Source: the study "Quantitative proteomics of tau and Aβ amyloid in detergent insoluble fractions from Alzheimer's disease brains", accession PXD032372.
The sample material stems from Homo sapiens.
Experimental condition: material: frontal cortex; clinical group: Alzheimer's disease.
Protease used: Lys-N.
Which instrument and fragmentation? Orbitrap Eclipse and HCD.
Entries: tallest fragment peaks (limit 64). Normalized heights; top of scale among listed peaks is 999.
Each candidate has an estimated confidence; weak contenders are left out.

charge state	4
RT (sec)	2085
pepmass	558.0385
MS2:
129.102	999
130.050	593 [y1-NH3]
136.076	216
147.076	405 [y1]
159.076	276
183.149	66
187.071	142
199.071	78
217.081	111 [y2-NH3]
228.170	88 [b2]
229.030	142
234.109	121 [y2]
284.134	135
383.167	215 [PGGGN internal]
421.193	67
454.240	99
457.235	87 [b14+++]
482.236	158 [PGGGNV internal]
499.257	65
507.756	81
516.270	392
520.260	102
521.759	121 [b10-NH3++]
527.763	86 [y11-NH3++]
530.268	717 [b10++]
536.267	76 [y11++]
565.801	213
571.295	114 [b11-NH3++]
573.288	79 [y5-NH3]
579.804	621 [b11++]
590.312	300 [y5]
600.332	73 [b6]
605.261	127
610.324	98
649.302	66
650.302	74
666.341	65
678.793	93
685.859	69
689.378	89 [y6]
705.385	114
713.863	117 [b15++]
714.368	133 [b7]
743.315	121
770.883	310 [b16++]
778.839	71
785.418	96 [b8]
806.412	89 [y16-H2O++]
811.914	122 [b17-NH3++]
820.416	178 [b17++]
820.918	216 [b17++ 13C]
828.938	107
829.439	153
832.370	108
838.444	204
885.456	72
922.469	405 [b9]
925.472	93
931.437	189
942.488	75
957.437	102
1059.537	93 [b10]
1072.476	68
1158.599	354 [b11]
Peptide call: KVGSLDNAHHVPGGGNVKIDSQ
Reliability: 99%
PTMs: none; Share of listed intensity explained: 55%; Backbone bonds with an ion: 13 of 21; Protein: Microtubule-associated protein 2 (MAP2, P11137); Species: Homo sapiens; Order not shown by the fragments: K1-V2, G3-D6, P12-G14, K18-D20